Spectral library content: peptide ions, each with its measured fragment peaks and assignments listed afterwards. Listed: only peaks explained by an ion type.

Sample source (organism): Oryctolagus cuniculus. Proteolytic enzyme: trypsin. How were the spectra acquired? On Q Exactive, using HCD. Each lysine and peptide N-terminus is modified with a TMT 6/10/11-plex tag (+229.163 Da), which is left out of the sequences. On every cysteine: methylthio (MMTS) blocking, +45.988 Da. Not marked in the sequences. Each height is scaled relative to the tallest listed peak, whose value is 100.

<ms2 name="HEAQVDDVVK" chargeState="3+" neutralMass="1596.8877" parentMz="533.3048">
<mass>376.276 475.344 567.308 230.170 348.188 496.271 695.368 284.158 367.229 101.071 804.464 574.411 1024.499 689.438 110.072</mass>
<I>100 82 73 61 58 56 54 45 42 40 23 22 22 15 13</I>
<annotation>"y1" "y2" "b3" "intact tag" "b4 2+" "b2" "b4" "b3 2+" "b1" "imm. Q" "y5" "y3" "b7" "y4" "imm. H"</annotation>
</ms2>
Probability correct: 99%

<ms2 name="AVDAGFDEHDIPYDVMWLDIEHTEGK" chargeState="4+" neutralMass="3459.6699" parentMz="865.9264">
<mass>110.072 643.794 376.149 159.092 905.461 230.170 663.385 1034.497 433.297 253.093 515.303 562.339 643.361 382.135 475.218 120.081 700.337 800.445 267.109 929.488 400.276 400.726 792.334 364.124 102.055 301.208 249.098 104.053 634.787</mass>
<I>100 46 44 29 25 24 24 24 22 22 17 17 15 15 13 13 13 12 12 11 11 8 8 7 7 6 6 6 6</I>
<annotation>"imm. H" "b10 2+" "internal-PYD" "imm. W" "b7" "intact tag" "y4" "b8" "y2" "internal-HD" "b3" "y3" "b5" "internal-DEH" "internal-PYDV" "imm. F" "b11 2+" "y5" "internal-EH" "y6" "b2" "y5 2+" "internal-PYDVMW" "internal-DEH-H2O" "imm. E" "b1" "internal-EH-H2O" "imm. M" "b10-H2O 2+"</annotation>
</ms2>
Probability correct: 99%

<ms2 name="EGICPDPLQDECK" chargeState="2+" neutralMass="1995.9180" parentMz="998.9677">
<mass>230.170 1107.534 890.397 416.234 529.317 359.213 501.323 376.275 678.314 654.316 331.218 1319.611 525.273 650.319</mass>
<I>100 88 79 56 53 45 39 30 29 25 20 17 14 10</I>
<annotation>"intact tag" "y7" "b6" "b2" "b3" "b1" "a3" "y1" "b4" "y3" "a1" "y9" "y2" "a4"</annotation>
</ms2>
Probability correct: 99%